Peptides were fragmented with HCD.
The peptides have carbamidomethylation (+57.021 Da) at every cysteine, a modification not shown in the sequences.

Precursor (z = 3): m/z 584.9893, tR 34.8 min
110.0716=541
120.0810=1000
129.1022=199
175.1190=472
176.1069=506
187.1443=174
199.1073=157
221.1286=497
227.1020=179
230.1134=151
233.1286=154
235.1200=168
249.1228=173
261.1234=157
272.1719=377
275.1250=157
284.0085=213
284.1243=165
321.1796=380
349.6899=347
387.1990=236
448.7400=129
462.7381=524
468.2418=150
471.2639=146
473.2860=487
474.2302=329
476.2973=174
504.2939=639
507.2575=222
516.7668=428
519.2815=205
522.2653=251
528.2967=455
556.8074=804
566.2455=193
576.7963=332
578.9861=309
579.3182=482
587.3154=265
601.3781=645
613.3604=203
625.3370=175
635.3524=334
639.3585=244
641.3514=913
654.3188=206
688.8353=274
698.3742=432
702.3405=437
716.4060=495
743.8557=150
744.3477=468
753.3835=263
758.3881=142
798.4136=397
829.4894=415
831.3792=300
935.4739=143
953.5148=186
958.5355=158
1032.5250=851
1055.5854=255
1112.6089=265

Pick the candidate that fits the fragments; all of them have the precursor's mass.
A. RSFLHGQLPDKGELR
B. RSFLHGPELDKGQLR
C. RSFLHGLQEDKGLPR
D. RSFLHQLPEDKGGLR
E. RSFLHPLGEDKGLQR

Which one? B, RSFLHGPELDKGQLR. Per candidate, the matched b and y ions number 11 for A, 19 for B, 12 for C, 7 for D and 12 for E.

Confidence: 0.99
Peak labels:
ion	m/z
H immonium	110.07
F immonium	120.08
y1	175.12
internal PE-CO	199.11
internal PE	227.10
internal GPE	284.12
b5^2	321.18
b6^2	349.69
b8^2	462.74
y4	473.29
a4	476.30
b4	504.29
b9^2	519.28
y9^2	528.30
y10^2	556.81
b10^2	576.80
parent-H2O^3	578.99
parent-NH3^3	579.32
y5	601.38
a5	613.36
y11^2	625.34
b5	641.35
b6	698.37
y6	716.41
y7	829.49
y8	958.54
y9	1055.59
y10	1112.61